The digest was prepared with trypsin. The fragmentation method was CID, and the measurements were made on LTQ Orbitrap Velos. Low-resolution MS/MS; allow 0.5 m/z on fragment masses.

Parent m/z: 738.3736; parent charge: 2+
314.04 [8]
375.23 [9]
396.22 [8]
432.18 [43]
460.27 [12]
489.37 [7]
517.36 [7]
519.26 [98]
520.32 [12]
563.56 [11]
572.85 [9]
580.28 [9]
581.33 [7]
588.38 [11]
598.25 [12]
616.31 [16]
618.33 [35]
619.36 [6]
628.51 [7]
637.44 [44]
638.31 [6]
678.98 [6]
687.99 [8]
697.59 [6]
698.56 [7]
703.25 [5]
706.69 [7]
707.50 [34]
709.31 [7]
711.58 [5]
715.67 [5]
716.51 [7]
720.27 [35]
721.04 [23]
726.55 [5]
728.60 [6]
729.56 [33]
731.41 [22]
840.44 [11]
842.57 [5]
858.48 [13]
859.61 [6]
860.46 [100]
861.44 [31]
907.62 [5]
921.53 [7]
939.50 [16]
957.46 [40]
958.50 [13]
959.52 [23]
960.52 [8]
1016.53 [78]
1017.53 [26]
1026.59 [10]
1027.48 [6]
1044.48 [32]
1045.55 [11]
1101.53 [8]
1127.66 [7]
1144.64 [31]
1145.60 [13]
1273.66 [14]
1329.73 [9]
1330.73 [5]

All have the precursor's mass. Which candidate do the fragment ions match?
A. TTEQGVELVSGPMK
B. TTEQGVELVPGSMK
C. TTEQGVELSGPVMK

Candidate A.

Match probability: 0.99
Fragment assignments: b3-18 314.04, y3 375.23, y4 432.18, b4 460.27, a5 489.37, b5 517.36, y5 519.26, y5+i 520.32, y11^2 572.85, a6 588.38, b6-18 598.25, b6 616.31, y6 618.33, y6+i 619.36, y12^2 637.44, y13^2 687.99, parent-18^2 729.56, y7 731.41, b8-18 840.44, y8-18 842.57, b8 858.48, b8+i 859.61, y8 860.46, y8+i 861.44, b9-18 939.50, b9 957.46, b9+i 958.50, y9 959.52, y9+i 960.52, y10 1016.53, y10+i 1017.53, b10-18 1026.59, b10 1044.48, b10+i 1045.55, b11 1101.53, y11-17 1127.66, y11 1144.64, y11+i 1145.60, y12 1273.66, b13 1329.73, b13+i 1330.73